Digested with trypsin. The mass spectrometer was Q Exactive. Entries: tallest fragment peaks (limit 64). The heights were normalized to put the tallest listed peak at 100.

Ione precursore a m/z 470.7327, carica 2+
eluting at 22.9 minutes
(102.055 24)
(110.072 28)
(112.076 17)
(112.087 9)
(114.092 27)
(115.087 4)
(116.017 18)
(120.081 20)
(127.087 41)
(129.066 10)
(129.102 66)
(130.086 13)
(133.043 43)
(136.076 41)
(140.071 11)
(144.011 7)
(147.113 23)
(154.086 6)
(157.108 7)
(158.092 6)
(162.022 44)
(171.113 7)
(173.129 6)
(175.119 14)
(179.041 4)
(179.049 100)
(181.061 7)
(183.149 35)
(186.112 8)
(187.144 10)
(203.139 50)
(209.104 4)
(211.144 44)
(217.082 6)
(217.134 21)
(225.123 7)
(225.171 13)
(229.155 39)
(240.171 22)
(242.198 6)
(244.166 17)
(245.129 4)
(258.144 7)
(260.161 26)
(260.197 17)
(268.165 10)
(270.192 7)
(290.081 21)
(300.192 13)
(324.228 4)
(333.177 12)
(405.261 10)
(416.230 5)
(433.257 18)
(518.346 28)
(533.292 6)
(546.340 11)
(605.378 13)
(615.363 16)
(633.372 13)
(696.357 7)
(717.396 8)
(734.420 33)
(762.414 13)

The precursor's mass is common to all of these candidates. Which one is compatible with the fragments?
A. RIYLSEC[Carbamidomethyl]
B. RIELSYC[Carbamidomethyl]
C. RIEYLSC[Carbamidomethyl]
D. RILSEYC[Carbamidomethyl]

Chosen: A (RIYLSEC[Carbamidomethyl]).

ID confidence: highly likely, 95%
Annotation:
y1 179.049
imm(C(cam)) 133.043
imm(Y) 136.076
a6 734.420
a4 518.346
imm(E) 102.055
y2-H2O 290.081
b3 433.257
b5-H2O 615.363
a5 605.378
b5 633.372
b6 762.414
b4 546.340
a3 405.261
imm(R-NH3) 112.087
b2 270.192
a2 242.198
b3-NH3 416.230